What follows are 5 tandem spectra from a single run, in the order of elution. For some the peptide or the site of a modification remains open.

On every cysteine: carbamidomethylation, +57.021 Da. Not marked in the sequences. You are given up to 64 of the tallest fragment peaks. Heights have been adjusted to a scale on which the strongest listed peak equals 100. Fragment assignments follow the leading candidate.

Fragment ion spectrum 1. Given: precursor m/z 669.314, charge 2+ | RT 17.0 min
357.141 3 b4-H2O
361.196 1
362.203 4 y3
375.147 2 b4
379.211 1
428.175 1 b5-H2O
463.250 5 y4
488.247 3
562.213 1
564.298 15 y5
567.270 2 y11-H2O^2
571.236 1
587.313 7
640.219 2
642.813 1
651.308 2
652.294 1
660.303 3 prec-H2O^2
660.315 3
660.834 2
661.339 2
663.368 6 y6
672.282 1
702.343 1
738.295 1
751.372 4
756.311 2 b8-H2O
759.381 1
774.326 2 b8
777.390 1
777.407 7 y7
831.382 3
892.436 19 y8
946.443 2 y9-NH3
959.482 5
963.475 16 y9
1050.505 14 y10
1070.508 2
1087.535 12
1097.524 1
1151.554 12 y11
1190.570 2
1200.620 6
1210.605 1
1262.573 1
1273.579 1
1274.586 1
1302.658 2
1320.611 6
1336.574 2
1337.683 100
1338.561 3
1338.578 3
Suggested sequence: GETSAN(deam)NVTTSQK
Reliability: strong

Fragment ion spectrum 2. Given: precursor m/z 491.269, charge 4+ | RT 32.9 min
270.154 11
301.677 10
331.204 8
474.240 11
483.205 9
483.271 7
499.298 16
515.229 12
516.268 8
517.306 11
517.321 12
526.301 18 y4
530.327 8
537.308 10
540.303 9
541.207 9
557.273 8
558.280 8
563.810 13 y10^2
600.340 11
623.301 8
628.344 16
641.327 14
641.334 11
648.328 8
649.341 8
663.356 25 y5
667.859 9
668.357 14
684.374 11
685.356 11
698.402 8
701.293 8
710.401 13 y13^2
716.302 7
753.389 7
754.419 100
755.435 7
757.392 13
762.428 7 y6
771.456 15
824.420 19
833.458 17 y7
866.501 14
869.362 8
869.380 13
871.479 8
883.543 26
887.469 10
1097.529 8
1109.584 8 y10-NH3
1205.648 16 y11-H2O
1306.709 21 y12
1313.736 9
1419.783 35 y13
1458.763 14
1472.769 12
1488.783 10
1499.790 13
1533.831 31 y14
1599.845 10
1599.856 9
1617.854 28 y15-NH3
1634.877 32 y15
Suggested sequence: LDVTNLT(-h2o)PGVHAVHIHEK
Reliability: moderate
Alternatives: LDVT(-h2o)NLTPGVHAVHIHEK [very weak]
These differ only in where the modification sits.

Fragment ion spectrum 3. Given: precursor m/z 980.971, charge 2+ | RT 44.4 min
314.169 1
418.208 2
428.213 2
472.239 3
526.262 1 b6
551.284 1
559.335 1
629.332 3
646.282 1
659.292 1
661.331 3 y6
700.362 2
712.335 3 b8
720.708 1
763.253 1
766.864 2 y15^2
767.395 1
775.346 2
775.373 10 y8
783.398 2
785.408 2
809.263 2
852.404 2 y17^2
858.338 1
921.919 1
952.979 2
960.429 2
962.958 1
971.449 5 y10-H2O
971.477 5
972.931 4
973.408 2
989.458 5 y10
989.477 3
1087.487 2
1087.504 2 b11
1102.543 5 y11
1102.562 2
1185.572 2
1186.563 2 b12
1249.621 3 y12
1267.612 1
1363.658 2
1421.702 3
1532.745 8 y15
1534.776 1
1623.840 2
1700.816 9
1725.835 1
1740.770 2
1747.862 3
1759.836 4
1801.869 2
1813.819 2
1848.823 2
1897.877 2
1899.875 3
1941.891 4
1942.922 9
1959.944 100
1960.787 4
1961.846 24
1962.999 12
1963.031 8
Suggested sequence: LSGGNPAN(deam)FLDVGGTADAQR
Reliability: moderate

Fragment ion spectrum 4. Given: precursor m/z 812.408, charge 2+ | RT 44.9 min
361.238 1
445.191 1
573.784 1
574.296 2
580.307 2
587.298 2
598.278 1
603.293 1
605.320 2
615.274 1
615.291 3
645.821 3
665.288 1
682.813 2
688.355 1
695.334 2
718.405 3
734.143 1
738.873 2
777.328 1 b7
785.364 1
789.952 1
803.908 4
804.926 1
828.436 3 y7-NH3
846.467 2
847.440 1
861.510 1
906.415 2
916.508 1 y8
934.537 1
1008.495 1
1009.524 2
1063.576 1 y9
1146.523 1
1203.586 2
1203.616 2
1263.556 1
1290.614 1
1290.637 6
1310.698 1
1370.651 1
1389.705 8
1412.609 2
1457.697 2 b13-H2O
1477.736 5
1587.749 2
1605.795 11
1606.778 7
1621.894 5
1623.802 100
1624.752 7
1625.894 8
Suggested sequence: VTDNEFADLLQTQK as its M+2 isotope
Reliability: weak
Alternatives: VTDN(deam)EFADLLQTQK as its M+1 isotope [very weak]
A deamidated peptide is hard to tell from a heavier isotope of the unmodified one.

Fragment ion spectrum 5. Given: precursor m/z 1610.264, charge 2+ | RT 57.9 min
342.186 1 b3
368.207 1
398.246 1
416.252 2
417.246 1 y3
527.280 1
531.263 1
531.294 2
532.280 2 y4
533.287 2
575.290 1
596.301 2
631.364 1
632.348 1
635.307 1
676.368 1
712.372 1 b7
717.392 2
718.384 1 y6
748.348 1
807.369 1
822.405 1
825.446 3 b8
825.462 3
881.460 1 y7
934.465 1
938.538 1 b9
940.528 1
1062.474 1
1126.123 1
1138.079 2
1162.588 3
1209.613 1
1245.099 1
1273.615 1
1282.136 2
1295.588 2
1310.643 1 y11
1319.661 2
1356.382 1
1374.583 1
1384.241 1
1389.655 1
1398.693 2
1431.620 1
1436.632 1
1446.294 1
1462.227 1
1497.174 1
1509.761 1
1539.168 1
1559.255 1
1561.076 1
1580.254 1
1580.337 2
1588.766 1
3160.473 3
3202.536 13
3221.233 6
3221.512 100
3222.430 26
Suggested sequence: VQNALGEIINGYYDSGTNFPANYSVDIQ(deam)R
Reliability: very weak
Alternatives: VQNALGEIIN(deam)GYYDSGTNFPANYSVDIQR [very weak]
These differ only in where the modification sits.

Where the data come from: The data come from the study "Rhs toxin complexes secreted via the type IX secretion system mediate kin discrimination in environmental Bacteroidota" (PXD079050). In terms of species, the sample is from Chryseobacterium nematophagum. Sample details: material: culture supernatant (secreted proteins); time: overnight culture; extract: TCA precipitation. Peptides were produced with trypsin as the protease. What were the spectra measured on? timsTOF HT.